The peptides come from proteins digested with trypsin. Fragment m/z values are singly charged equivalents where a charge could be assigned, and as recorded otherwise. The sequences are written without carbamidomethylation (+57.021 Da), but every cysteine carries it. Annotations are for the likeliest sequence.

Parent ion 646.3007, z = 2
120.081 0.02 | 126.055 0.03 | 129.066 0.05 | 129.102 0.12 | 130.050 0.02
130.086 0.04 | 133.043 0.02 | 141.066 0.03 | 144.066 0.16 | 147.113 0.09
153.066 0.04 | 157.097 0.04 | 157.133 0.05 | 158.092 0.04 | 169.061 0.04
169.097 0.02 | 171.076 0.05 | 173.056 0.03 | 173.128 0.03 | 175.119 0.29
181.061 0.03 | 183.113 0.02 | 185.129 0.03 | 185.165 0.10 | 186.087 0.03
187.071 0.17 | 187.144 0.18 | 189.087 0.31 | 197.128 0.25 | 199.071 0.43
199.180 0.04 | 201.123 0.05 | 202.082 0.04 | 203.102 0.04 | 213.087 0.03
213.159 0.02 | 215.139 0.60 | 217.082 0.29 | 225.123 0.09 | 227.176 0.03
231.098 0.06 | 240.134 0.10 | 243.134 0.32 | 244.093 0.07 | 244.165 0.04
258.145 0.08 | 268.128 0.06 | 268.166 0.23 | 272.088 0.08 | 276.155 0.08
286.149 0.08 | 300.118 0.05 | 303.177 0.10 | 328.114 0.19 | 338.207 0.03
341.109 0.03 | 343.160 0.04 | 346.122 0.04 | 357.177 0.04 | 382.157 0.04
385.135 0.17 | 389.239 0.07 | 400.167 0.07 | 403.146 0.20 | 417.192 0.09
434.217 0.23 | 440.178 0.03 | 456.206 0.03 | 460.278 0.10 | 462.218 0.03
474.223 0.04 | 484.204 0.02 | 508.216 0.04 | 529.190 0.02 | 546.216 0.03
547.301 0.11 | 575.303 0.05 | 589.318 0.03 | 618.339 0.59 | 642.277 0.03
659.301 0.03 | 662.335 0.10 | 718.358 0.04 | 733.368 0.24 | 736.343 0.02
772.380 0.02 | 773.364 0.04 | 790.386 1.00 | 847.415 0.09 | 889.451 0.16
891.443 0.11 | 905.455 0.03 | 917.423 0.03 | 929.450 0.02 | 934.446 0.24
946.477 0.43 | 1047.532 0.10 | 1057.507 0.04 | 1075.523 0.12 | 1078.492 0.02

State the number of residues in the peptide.
The peptide is 12 residues long.

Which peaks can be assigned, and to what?
y1 175.119
y2 303.177
y3 434.217
y4 547.301
y5 618.339
y6 733.368
y7 790.386
y8 889.451
y9 946.477
y10 1075.523
b2 217.082
b3 346.122
b4 403.146
y1-NH3 158.092
y2-NH3 286.149
y3-NH3 417.192
y7-H2O 772.380
y7-NH3 773.364
y9-NH3 929.450
y10-H2O 1057.507
b2-H2O 199.071
b3-H2O 328.114
b4-H2O 385.135
b5-H2O 484.204
a2 189.087
GV-CO internal 129.102
GV internal 157.097
AI-CO internal 157.133
EG-H2O internal 169.061
GD internal 173.056
AI internal 185.129
EG internal 187.071
TE-CO internal 203.102
TE-H2O internal 213.087
TE internal 231.098
GDA internal 244.093
EGVG internal 343.160
GDAI internal 357.177

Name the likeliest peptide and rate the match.
DTEGVGDAIMQR (99%)

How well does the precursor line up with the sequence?
That is an error of -0.4 ppm, since the calculated m/z is 646.3010.

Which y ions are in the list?
y1, y2, y3, y4, y5, y6, y7, y8, y9 and y10.

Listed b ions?
b2, b3 and b4.